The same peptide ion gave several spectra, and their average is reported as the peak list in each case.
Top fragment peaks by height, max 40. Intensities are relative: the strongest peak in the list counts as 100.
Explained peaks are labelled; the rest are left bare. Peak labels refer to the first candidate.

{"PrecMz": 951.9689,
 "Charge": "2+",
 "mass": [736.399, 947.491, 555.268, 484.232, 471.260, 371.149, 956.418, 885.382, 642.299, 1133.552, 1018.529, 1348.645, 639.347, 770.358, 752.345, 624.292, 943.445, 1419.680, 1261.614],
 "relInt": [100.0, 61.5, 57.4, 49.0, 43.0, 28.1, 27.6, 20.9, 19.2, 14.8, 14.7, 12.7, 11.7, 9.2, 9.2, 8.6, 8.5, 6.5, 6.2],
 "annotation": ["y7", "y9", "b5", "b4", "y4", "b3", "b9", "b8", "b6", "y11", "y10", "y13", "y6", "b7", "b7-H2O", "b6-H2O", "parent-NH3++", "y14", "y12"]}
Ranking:
- [+42.0106]-AEQLASQDAPNPPAPAQR | 99%
Mods: acetylation on the N-terminus
Calculated monoisotopic mass: 1901.9232 Da
Matched intensity: 100%
Residues whose order the peaks leave open: A1-Q3, P10-N11, P13-A14, P15-R18

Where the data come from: Biological source: Zea mays. Fragmentation used: CID.